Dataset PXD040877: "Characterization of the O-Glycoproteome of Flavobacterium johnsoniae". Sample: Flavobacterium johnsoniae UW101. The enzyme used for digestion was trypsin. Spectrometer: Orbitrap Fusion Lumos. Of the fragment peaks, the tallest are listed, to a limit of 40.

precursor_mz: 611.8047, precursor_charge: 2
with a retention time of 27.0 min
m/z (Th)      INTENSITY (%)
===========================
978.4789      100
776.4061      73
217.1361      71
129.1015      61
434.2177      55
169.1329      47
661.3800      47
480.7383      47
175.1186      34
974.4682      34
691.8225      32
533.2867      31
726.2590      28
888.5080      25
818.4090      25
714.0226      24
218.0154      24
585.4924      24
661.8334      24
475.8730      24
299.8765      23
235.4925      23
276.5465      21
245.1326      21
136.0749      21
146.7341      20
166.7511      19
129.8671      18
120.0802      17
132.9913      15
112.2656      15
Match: IMW[+15.9949]DKVGMAR, probability 80% or IM[+15.9949]WDKVGMAR, probability 20%
The peaks do not settle the modification site.
Protein: succinate dehydrogenase (Fjoh_0676, A5FM52)
Residues: 537-546
Taxon: Flavobacterium johnsoniae
Marked peaks under the best match: 175.1186 y(1); 434.2177 y(4); 533.2867 y(5); 661.3800 y(6); 776.4061 y(7); 978.4789 y(8); 245.1326 b(2); 480.7383 y(8)-H2O^2+; 217.1361 a(2)